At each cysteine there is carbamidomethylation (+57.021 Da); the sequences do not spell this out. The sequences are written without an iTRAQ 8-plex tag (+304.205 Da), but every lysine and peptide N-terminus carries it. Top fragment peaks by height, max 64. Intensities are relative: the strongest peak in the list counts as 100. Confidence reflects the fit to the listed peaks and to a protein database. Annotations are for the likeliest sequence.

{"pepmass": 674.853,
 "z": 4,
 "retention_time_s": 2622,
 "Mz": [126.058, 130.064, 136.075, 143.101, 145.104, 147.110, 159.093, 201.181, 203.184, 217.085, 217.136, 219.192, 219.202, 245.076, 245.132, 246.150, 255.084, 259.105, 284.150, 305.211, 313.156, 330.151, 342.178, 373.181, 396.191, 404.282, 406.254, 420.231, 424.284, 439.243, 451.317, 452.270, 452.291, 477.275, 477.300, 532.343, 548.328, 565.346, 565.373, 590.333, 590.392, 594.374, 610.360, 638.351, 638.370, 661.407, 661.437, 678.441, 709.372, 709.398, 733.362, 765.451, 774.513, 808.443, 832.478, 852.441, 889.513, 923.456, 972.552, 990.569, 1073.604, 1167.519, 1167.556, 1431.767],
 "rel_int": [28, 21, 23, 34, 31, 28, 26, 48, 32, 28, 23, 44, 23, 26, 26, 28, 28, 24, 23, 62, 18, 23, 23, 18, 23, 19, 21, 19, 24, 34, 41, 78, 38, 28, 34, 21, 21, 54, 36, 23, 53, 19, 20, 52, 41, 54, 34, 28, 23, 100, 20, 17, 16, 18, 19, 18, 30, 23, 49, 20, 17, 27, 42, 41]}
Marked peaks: 159.093: imm W; 305.211: cleaved tag; 342.178: int(PPF); 424.284: a1; 451.317: y1; 452.270: b1; 548.328: y2-NH3; 610.360: a2; 638.351: b2; 661.407: y3-NH3; 678.441: y3; 709.398: b3; 1073.604: y7-H2O; 1167.556: b7
Proposed sequence: FWAVDEDPPPFPTNTLNK
ID confidence: 0.90
Mods: only the fixed ones | Chemical formula: C112[13C]14H186N28[15N]2O35 | Calculated mass: 2695.4107 Da | Share of listed intensity explained: 30% | Backbone bonds with an ion: 6 of 17 | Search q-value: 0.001 | Precursor neutral mass: 2695.383 Da | Stretches of unproven order: V4-D7, P8-T15, L16-N17

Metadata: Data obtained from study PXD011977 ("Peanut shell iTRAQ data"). The material is from Arachis hypogaea. Experimental condition: run type: fraction series; material: shell; extract: high-pH reversed-phase peptide fraction; itraq channels: mixed treatment conditions. Proteins were cut into peptides with trypsin. Instrument for these spectra: TripleTOF 5600.